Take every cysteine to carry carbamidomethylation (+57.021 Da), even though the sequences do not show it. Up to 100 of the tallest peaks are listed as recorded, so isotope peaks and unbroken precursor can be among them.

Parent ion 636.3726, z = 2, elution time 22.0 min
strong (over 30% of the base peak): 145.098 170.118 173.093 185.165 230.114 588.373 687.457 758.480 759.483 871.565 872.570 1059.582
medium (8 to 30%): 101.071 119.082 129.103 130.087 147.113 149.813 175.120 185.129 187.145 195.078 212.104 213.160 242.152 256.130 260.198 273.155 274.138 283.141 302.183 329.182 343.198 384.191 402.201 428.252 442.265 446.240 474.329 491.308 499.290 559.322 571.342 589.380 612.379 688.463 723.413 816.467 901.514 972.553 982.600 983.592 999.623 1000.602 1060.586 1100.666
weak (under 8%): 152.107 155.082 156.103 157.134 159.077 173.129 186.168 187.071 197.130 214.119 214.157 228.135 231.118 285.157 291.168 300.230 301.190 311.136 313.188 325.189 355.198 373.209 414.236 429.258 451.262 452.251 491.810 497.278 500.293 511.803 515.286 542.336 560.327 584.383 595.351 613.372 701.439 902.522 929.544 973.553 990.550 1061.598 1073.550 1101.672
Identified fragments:
| m/z | ion |
|---|---|
| 175.12 | y1 +R |
| 446.24 | y4 +GVD |
| 559.32 | y5 +L |
| 901.51 | y7 +K[+86.0368]Q |
| 451.26 | y7^2 |
| 972.55 | y8 +A |
| 1059.58 | y9 +S |
| 213.16 | b2 +LV |
| 442.27 | b8^2 |
| 982.60 | b9 +V |
| 185.17 | a2 |
| 101.07 | imm Q |
| 186.17 | a2 iso1 |
| 560.33 | y5 iso1 |
| 902.52 | y7 iso1 |
| 973.55 | y8 iso1 |
| 1060.59 | y9 iso1 |
| 1061.60 | y9 iso2 |
Sequence: LVSAK[+86.0368]QLGVDR
Confidence in the match: low, 40%
Measured neutral mass: 1270.731 Da

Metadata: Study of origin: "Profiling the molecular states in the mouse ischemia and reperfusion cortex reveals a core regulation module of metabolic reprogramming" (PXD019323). The sample was prepared from Mus musculus. Protein cleavage by trypsin. Acquired on Q Exactive Plus with HCD.